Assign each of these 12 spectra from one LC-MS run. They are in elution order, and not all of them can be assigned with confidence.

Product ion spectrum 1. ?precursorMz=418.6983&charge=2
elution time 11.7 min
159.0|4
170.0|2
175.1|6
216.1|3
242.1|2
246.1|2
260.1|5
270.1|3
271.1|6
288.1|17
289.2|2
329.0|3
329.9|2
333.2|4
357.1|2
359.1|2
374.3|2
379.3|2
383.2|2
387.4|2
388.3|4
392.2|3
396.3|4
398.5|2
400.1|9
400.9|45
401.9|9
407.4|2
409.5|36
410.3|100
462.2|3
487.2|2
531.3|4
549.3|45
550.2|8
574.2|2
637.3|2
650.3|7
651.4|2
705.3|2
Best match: WTSESAR
Confidence: confident
Runners-up: nothing close
Mass error: -0.5 ppm
Annotation: 175.1 y1, 246.1 y2, 333.2 y3, 462.2 y4, 549.3 y5, 650.3 y6, 288.1 b2, 531.3 y5-H2O, 270.1 b2-H2O, 357.1 b3-H2O, 260.1 a2, 409.5 prec-H2O(2+), 550.2 y5 iso1, 651.4 y6 iso1

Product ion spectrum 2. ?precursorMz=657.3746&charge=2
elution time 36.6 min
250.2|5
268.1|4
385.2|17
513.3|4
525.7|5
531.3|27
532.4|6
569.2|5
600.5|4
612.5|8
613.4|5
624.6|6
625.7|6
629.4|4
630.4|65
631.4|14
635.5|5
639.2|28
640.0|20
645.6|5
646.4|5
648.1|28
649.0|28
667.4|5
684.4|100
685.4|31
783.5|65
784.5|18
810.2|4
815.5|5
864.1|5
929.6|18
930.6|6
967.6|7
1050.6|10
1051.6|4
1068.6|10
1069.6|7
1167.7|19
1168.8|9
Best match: RIDALDVPSTVK
Confidence: confident
Runners-up: nothing close
Mass error: -0.3 ppm
Annotation: 531.3 y5, 630.4 y6, 929.6 y9, 385.2 b3, 569.2 b5, 684.4 b6, 783.5 b7, 967.6 b9, 1068.6 b10, 1167.7 b11, 513.3 y5-H2O, 612.5 y6-H2O, 667.4 b6-NH3, 1050.6 b10-H2O, 532.4 y5 iso1, 631.4 y6 iso1, 685.4 b6 iso1, 784.5 b7 iso1, 930.6 y9 iso1, 1069.6 b10 iso1, 1168.8 b11 iso1

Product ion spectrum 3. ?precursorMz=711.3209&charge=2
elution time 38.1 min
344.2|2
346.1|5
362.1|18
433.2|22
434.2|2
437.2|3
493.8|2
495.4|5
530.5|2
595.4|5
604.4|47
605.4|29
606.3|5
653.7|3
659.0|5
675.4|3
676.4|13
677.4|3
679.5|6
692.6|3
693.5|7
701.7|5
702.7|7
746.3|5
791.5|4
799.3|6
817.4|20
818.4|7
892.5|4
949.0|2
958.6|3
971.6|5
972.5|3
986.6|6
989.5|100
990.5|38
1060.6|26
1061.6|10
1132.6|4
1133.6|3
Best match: DVM[Oxidation]APTDAPAFDR
Confidence: confident
Runners-up: nothing close
Mass error: -1.4 ppm
Annotation: 437.2 y3, 605.4 y5, 676.4 y6, 791.5 y7, 892.5 y8, 989.5 y9, 495.4 y9(2+), 1060.6 y10, 604.4 y11(2+), 362.1 b3, 433.2 b4, 746.3 b7, 817.4 b8, 1132.6 b11, 971.6 y9-H2O, 344.2 b3-H2O, 799.3 b8-H2O, 434.2 b4 iso1, 606.3 y5 iso1, 677.4 y6 iso1, 818.4 b8 iso1, 990.5 y9 iso1, 1061.6 y10 iso1, 1133.6 b11 iso1

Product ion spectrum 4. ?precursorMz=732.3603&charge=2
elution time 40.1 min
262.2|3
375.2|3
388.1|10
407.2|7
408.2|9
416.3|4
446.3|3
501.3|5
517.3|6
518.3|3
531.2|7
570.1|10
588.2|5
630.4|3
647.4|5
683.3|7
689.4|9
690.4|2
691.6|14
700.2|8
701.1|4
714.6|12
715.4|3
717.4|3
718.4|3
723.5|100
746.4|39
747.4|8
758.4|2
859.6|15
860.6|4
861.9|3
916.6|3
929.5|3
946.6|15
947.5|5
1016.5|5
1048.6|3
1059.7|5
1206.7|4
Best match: QEM[Oxidation]LSLGGDAALSR
Confidence: confident
Runners-up: nothing close
Mass error: -1.7 ppm
Annotation: 262.2 y2, 375.2 y3, 446.3 y4, 517.3 y5, 689.4 y7, 746.4 y8, 859.6 y9, 946.6 y10, 1059.7 y11, 1206.7 y12, 518.3 b4, 718.4 b6, 388.1 b3-NH3, 501.3 b4-NH3, 588.2 b5-NH3, 700.2 b6-H2O, 758.4 b7-NH3, 723.5 prec-H2O(2+), 701.1 b6-H2O iso1, 860.6 y9 iso1

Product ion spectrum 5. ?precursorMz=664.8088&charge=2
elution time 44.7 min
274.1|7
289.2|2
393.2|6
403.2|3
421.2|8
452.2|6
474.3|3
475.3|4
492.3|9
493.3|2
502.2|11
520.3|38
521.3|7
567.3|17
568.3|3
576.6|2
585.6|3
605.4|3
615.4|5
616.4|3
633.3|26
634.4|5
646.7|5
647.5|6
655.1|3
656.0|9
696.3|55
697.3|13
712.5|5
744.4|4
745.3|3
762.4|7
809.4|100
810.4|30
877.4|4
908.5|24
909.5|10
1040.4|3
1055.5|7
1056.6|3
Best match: TGDFVIEDYNR
Confidence: confident
Runners-up: nothing close
Mass error: -1.1 ppm
Annotation: 289.2 y2, 452.2 y3, 567.3 y4, 696.3 y5, 809.4 y6, 908.5 y7, 1055.5 y8, 274.1 b3, 421.2 b4, 520.3 b5, 633.3 b6, 762.4 b7, 877.4 b8, 1040.4 b9, 403.2 b4-H2O, 502.2 b5-H2O, 615.4 b6-H2O, 744.4 b7-H2O, 393.2 a4, 492.3 a5, 656.0 prec-H2O(2+), 521.3 b5 iso1, 568.3 y4 iso1, 634.4 b6 iso1, 697.3 y5 iso1, 810.4 y6 iso1, 909.5 y7 iso1, 1056.6 y8 iso1

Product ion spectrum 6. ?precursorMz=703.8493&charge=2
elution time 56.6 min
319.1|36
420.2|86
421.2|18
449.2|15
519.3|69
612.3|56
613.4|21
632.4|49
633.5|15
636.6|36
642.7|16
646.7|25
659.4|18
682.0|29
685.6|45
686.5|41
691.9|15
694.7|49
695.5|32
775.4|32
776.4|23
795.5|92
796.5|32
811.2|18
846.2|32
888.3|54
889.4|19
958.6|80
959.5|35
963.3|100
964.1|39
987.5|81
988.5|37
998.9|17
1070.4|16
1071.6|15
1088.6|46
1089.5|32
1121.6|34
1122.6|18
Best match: ADVYYYLVTGSR
Confidence: confident
Runners-up: nothing close
Mass error: -2.7 ppm
Annotation: 319.1 y3, 420.2 y4, 519.3 y5, 632.4 y6, 795.5 y7, 958.6 y8, 1121.6 y9, 449.2 b4, 612.3 b5, 775.4 b6, 888.3 b7, 987.5 b8, 1088.6 b9, 659.4 y11-H2O(2+), 694.7 prec-H2O(2+), 613.4 b5 iso1, 633.5 y6 iso1, 796.5 y7 iso1, 889.4 b7 iso1, 959.5 y8 iso1, 988.5 b8 iso1, 1089.5 b9 iso1, 1122.6 y9 iso1

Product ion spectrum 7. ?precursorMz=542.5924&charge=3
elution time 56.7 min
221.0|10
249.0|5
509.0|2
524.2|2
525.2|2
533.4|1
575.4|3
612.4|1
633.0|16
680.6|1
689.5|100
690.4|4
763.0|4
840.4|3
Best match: TFLDMTLAHEREY
Confidence: probable
Runners-up: nothing close
Mass error: -0.1 ppm
Annotation: 575.4 y9(2+), 633.0 y10(2+), 689.5 y11(2+), 763.0 y12(2+), 249.0 b2, 221.0 a2

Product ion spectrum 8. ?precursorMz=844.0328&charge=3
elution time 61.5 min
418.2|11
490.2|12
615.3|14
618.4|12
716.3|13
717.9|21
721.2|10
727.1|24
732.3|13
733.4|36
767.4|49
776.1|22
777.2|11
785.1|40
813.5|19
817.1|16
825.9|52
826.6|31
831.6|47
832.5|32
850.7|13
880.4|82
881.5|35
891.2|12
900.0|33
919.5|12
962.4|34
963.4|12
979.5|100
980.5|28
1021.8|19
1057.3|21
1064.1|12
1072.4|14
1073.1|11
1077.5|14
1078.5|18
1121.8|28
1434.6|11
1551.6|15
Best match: GSEITDEVMDSSNSVVFDEAENR
Confidence: confident
Runners-up: nothing close
Mass error: -1.9 ppm
Annotation: 418.2 y3, 618.4 y5, 733.4 y6, 880.4 y7, 979.5 y8, 490.2 y8(2+), 1078.5 y9, 785.1 y14(2+), 850.7 y15(2+), 900.0 y16(2+), 1072.4 y19(2+), 732.3 b7, 831.6 b8, 962.4 b9, 1077.5 b10, 1551.6 b15, 825.9 b16(2+), 1057.3 b20(2+), 1121.8 b21(2+), 716.3 y6-NH3, 1434.6 b14-H2O, 717.9 b14-H2O(2+), 767.4 b15-H2O(2+), 817.1 b16-H2O(2+), 727.1 b14(2+) or y13(2+), 776.1 y14-H2O(2+) or b15(2+), 1021.8 y18(2+) or b19(2+), 832.5 b8 iso1, 881.5 y7 iso1, 963.4 b9 iso1, 980.5 y8 iso1

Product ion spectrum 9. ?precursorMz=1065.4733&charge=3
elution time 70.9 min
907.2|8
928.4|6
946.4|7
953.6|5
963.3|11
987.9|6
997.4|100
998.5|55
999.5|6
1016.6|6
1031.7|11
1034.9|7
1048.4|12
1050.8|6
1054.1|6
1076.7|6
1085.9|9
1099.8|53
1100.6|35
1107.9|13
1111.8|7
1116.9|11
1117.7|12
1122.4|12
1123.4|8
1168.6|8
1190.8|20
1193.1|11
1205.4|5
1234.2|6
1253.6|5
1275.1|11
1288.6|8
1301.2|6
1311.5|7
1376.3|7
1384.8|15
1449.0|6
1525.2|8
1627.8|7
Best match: GELQEDGSFLGSYGWGATGDGIPDDYSSSVK
Confidence: possible
Runners-up: nothing close
Annotation: 997.4 y9, 987.9 y19(2+), 1031.7 y20(2+), 1116.9 y22(2+), 963.3 b9, 928.4 b18(2+), 1099.8 b22(2+), 946.4 b9-NH3, 998.5 y9 iso1

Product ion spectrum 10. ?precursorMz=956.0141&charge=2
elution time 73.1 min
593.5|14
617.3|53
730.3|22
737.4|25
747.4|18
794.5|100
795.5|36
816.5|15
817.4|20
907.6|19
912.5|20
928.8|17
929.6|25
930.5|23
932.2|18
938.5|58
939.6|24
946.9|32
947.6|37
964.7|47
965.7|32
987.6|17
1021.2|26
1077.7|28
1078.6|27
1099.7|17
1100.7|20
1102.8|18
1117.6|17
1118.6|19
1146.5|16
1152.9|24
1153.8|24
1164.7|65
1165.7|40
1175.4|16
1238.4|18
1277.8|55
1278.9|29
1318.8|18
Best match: QYENVLSLGIGGSYLGLK
Confidence: probable
Runners-up: nothing close
Mass error: -0.7 ppm
Annotation: 593.5 y5, 737.4 y7, 794.5 y8, 907.6 y9, 964.7 y10, 1077.7 y11, 1164.7 y12, 1277.8 y13, 747.4 b6, 1117.6 b10, 1318.8 b13, 617.3 b5-NH3, 730.3 b6-NH3, 816.5 b7-H2O, 817.4 b7-NH3, 929.6 b8-H2O, 987.6 b9-NH3, 1100.7 b10-NH3, 946.9 prec-H2O(2+), 795.5 y8 iso1, 965.7 y10 iso1, 1165.7 y12 iso1, 1278.9 y13 iso1

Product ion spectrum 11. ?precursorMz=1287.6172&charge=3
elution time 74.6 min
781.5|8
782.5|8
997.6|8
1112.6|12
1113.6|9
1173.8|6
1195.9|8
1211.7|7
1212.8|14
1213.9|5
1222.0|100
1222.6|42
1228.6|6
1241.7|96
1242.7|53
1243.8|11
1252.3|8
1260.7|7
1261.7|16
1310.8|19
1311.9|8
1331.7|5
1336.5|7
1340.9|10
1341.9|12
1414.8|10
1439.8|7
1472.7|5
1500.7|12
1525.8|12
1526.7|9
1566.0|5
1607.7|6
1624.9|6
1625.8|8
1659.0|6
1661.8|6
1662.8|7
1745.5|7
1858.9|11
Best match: DGSTWTTIATGVSNENKYYDWMVPQDAVGDSVLIK
Confidence: possible
Runners-up: nothing close
Annotation: 1241.7 y12, 1340.9 y13, 781.5 y20(3+), 1336.5 y23(2+), 1500.7 y27(2+), 1607.7 y29(2+), 1310.8 b23(2+), 1566.0 b28(2+), 1252.3 b22-H2O(2+), 1242.7 y12 iso1

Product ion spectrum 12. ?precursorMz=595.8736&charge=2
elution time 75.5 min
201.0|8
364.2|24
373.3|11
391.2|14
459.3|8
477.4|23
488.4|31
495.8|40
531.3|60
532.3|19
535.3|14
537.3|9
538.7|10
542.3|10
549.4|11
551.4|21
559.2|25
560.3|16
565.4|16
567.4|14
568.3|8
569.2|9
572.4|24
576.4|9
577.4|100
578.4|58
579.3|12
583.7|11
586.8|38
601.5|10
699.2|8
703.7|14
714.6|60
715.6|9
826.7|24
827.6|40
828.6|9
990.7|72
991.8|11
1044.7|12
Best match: SLYLLIDILK
Confidence: confident
Runners-up: nothing close
Mass error: +0.4 ppm
Annotation: 373.3 y3, 488.4 y4, 601.5 y5, 714.6 y6, 827.6 y7, 990.7 y8, 495.8 y8(2+), 364.2 b3, 477.4 b4, 703.7 b6, 1044.7 b9, 459.3 b4-H2O, 572.4 b5-H2O, 586.8 prec-H2O(2+), 715.6 y6 iso1, 828.6 y7 iso1, 991.8 y8 iso1

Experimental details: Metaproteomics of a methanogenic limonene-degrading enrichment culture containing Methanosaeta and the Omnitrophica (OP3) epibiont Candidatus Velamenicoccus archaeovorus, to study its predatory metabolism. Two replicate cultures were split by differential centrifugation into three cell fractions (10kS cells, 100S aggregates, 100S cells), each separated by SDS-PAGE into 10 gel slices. Experimental condition: run type: fraction series; organism: Methanosaeta and Candidatus Velamenicoccus archaeovorus (enrichment culture); material: cells; medium: methanogenic medium with limonene as carbon source; extract: 10 000 S pellet (10kS cells); fraction: gel slice 01. Proteolytic enzyme: trypsin. Instrument: LTQ Orbitrap Velos; fragmentation: CID. Fragments were measured at unit resolution, so match them within 0.5 m/z.